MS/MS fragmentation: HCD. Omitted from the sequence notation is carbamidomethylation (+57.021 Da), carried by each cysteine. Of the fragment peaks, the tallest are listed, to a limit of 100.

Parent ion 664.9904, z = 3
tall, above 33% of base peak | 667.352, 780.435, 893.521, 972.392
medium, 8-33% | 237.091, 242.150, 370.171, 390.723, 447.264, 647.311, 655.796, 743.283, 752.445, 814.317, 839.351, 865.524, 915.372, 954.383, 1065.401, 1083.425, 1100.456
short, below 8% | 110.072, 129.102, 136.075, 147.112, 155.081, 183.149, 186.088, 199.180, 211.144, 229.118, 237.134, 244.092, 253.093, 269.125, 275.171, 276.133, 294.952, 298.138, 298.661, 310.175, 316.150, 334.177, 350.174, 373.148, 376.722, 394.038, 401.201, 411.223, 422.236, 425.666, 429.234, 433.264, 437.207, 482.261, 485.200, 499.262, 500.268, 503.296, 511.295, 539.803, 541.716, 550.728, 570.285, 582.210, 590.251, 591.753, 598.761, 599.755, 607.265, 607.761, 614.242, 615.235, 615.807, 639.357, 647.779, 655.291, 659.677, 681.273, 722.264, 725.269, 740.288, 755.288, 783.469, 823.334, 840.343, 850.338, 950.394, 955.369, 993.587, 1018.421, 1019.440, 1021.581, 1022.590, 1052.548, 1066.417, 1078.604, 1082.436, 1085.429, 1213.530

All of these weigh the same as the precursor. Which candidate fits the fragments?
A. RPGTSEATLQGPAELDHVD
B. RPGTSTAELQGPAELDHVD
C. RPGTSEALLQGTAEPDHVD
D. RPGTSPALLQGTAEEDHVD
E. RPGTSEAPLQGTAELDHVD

Candidate D, RPGTSPALLQGTAEEDHVD. Series b and y, matched ions: 4 for A, 3 for B, 4 for C, 23 for D and 4 for E.

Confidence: 99%
Peak annotations:
110.072,H immonium
155.081,PG internal
186.088,QG internal
237.134,b(2)-NH3+
242.150,LQ internal
253.093,DH internal
298.661,b(6)++
334.177,b(7)++
370.171,y(3)+
390.723,b(8)++
447.264,b(9)++
485.200,y(4)+
499.262,b(5)+
511.295,b(10)++
539.803,b(11)++
541.716,y(10)-H2O++
550.728,y(10)++
598.761,y(11)-NH3++
607.265,y(11)++
614.242,y(5)+
639.357,a(7)+
667.352,b(7)+
725.269,y(6)-H2O+
743.283,y(6)+
752.445,a(8)+
780.435,b(8)+
814.317,y(7)+
865.524,a(9)+
893.521,b(9)+
915.372,y(8)+
954.383,y(9)-H2O+
972.392,y(9)+
993.587,a(10)+
1021.581,b(10)+
1022.590,b(10)+ iso1
1078.604,b(11)+
1082.436,y(10)-H2O+
1083.425,y(10)-NH3+
1100.456,y(10)+
1213.530,y(11)+